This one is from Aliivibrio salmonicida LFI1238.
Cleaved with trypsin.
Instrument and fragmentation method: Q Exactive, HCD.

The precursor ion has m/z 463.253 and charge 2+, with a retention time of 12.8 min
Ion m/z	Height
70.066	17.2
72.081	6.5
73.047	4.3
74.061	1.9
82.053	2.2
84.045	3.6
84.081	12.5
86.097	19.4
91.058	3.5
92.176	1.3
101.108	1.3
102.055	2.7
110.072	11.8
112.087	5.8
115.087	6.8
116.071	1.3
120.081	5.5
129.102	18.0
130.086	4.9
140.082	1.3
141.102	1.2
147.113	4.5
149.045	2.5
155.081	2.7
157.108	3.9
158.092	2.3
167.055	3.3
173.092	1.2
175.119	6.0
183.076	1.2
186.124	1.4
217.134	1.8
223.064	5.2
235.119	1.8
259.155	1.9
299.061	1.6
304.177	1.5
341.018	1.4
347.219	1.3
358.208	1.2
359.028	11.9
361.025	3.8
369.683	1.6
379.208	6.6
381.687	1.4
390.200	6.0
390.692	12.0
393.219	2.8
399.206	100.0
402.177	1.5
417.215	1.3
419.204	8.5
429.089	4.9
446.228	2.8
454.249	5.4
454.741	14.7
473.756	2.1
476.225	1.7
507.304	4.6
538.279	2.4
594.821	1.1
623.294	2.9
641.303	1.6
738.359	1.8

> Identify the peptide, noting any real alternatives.
RFDGFRK (confidence 99%)

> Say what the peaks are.
84.081 imm K-NH3, 101.108 imm K, 112.087 imm R-NH3, 120.081 imm F, 129.102 y1-H2O, 130.086 y1-NH3, 147.113 y1, 304.177 b2, 381.687 b6-NH3++, 390.200 b6++, 402.177 b3-NH3, 419.204 b3, 454.249 parent-H2O++, 454.741 parent-NH3++, 476.225 b4, 507.304 y4, 623.294 b5

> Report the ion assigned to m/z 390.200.
The m/z 390.200 peak is b6++, meaning the first 6 residues (RFDGFR), charge 2+.